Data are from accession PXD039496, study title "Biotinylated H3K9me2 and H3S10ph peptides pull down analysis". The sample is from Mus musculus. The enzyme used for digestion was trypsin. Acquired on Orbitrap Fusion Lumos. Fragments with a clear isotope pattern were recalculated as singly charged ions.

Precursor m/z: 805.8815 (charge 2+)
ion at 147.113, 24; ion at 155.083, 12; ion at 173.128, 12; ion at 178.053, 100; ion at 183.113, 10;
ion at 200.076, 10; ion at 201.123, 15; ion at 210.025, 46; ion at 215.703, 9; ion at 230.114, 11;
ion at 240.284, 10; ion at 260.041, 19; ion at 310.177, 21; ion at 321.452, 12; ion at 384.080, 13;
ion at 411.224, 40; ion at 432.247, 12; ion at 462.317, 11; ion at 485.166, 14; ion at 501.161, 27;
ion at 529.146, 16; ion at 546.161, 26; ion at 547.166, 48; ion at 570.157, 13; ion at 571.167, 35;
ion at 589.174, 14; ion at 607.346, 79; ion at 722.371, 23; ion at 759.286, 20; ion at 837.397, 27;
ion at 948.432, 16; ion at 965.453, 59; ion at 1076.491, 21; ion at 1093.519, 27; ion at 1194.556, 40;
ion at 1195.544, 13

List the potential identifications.
LSSETQQDDPVTYK
P(correct): 99%
Alternatives: nothing close

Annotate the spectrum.
147.113: y1; 173.128: a2; 183.113: b2-18; 201.123: b2; 230.114: internal TQ; 310.177: y2; 411.224: y3; 607.346: y5; 722.371: y6; 837.397: y7; 948.432: y8-17; 965.453: y8; 1076.491: y9-17; 1093.519: y9; 1194.556: y10

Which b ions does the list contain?
b2.

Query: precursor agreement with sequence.
A theoretical m/z of 805.8808 puts the error at +0.8 ppm.

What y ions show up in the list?
y1, y2, y3, y5, y6, y7, y8, y9 and y10.